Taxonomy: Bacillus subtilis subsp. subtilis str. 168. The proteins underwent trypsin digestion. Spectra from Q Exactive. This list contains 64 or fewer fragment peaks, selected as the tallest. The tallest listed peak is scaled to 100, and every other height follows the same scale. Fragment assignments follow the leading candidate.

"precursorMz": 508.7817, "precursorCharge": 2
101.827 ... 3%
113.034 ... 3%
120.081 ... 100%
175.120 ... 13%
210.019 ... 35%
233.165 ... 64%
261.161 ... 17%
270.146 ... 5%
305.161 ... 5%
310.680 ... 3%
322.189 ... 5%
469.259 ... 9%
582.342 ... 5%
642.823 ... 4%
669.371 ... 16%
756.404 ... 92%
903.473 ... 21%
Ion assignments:
| m/z | ion |
|---|---|
| 120.081 | immonium F |
| 756.404 | y6+ |
| 233.165 | a2+ |
| 903.473 | y7+ |
| 261.161 | b2+ |
| 669.371 | y5+ |
| 175.120 | y1+ |
| 469.259 | y3+ |
| 305.161 | y2-NH3+ |
| 582.342 | y4+ |
| 322.189 | y2+ |
Peptide call: LFSSLFFR [secure]
Elemental formula: C51H73N11O11; Precursor mass error: -0.3 ppm; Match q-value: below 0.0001; Organism: Bacillus subtilis; Observed mass: 1015.549 Da